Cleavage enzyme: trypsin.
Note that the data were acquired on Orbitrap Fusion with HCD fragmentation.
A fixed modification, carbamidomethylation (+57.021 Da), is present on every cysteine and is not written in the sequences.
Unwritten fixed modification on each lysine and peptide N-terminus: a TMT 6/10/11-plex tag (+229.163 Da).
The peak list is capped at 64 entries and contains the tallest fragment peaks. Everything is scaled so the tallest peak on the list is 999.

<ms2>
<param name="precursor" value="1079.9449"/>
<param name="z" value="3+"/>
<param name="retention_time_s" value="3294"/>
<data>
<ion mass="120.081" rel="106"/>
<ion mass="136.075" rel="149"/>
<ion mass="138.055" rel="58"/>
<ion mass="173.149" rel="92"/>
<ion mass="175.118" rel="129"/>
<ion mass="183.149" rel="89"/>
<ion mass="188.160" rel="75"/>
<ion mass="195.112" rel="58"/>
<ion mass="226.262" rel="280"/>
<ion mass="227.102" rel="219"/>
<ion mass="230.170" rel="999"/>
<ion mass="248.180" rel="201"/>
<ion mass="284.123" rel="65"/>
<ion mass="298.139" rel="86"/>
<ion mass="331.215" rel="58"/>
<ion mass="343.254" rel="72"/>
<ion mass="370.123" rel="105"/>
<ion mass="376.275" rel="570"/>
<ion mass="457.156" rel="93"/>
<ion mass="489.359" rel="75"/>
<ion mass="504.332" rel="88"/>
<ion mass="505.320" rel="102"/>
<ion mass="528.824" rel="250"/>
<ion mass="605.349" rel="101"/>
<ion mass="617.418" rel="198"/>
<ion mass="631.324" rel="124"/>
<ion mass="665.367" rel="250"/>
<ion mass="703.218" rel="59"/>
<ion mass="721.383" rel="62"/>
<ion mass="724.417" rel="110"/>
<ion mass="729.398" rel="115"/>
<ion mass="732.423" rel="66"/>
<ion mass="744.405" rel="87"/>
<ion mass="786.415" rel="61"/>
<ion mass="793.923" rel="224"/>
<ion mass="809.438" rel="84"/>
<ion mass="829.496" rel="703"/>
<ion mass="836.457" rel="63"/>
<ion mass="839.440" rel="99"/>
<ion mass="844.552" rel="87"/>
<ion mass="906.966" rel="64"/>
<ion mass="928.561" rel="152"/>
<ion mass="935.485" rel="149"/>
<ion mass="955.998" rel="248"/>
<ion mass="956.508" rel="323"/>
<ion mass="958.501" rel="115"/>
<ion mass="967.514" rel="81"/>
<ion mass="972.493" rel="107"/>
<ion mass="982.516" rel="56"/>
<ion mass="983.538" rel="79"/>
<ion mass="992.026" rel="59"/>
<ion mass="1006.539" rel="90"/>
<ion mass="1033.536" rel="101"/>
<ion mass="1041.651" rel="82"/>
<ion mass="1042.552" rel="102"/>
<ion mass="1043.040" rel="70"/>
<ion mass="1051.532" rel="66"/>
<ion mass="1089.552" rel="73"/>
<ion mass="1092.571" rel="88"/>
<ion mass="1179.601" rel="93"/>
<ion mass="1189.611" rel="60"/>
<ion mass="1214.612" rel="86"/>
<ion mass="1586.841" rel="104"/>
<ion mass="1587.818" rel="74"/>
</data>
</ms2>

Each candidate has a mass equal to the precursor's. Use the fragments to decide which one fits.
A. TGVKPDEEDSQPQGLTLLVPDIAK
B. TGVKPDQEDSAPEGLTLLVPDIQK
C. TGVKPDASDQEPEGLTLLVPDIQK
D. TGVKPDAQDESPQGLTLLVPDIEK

Final answer: C, TGVKPDASDQEPEGLTLLVPDIQK. b and y ions that find a matching peak: 5 for A, 15 for B, 17 for C and 7 for D.

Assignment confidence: confident
Peak identities: y1 +K (376.28); y2 +Q (504.33); y3 +I (617.42); y5 +PD (829.50); y6 +V (928.56); y7 +L (1041.65); b1 +T (331.22); b4 +GVK (844.55); b6++ +PD (528.82); b9++ +ASD (665.37); b10++ +Q (729.40); b11 +E (1586.84); b11++ (793.92); b13++ +PE (906.97); b14++ +G (935.49); b15++ +L (992.03); b16++ +T (1042.55); b16-H2O++ (1033.54); PDA internal (284.12); tag ion (230.17)